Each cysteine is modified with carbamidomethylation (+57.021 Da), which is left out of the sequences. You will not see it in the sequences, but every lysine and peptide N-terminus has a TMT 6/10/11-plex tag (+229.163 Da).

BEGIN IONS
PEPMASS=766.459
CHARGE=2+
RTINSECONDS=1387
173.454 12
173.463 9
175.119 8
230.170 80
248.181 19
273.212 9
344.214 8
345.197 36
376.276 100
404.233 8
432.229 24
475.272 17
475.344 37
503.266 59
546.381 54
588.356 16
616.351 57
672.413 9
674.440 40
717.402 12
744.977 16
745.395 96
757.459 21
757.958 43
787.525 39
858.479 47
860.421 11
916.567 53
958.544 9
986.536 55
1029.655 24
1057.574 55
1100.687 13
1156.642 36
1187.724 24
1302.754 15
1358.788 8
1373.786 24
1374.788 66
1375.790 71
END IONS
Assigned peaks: whole tag (230.170), b1 (345.197), y1 (376.276), a2 (404.233), b2 (432.229), a3 (475.272), y2 (475.344), b3 (503.266), y3 (546.381), a4 (588.356), b4 (616.351), y4 (674.440), a5 (717.402), b5 (745.395), prec-18(2+) (757.459), y5 (787.525), b6 (858.479), y6 (916.567), a7 (958.544), b7 (986.536), y7 (1029.655), b8 (1057.574), y8 (1100.687), b9 (1156.642), y9 (1187.724)
Peptide: DSAIELQAVK
ID confidence: 0.99
Other candidates: none
Formula: C62[13C]8H120N14[15N]2O21; Bonds covered: 9 of 9; Protein's organism: Homo sapiens; Residues whose order the peaks leave open: none

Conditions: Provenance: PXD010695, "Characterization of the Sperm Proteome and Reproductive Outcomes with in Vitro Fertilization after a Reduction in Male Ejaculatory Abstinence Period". Sample source (organism): Homo sapiens. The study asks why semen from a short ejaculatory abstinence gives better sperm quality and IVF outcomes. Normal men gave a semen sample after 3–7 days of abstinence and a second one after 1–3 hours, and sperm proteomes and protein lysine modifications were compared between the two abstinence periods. The sample: material: sperm from semen; clinical group: normal. Cleaved with trypsin. These are HCD spectra acquired on Orbitrap Fusion.